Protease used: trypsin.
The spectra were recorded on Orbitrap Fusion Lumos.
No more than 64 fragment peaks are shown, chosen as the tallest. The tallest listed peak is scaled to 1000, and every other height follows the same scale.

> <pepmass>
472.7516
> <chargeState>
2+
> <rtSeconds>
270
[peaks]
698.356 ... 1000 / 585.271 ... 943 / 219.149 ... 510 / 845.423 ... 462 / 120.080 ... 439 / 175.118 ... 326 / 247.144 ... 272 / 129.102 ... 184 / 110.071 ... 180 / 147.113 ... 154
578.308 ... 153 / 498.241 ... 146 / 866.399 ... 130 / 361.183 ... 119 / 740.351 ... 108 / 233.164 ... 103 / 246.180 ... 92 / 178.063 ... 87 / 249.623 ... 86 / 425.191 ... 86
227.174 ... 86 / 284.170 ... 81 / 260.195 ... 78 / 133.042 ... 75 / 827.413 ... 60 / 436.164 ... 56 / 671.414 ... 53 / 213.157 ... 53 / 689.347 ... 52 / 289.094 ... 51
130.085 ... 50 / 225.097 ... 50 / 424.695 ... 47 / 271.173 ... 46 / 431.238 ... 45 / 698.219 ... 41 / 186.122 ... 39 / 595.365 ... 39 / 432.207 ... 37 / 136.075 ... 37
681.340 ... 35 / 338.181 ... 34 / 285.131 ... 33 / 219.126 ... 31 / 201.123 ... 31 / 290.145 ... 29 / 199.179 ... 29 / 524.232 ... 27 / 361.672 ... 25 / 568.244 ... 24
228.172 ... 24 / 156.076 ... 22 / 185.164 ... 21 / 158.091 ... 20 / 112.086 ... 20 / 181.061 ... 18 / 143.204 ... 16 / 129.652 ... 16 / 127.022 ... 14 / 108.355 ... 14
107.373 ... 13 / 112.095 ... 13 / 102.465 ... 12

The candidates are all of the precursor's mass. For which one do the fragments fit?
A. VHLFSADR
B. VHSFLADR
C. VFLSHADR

The peptide is VFLSHADR (C).

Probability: 99%
Matched peaks:
ion	m/z
y1	175.118
y2	290.145
y3	361.183
y4	498.241
y4^2+	249.623
y5	585.271
y6	698.356
y7	845.423
b2	247.144
y1-NH3	158.091
y5-NH3	568.244
y7-H2O	827.413
a2	219.149
int. LS	201.123
int. SH	225.097
int. LSH	338.181
imm H	110.071
imm R-NH3	112.086
imm F	120.080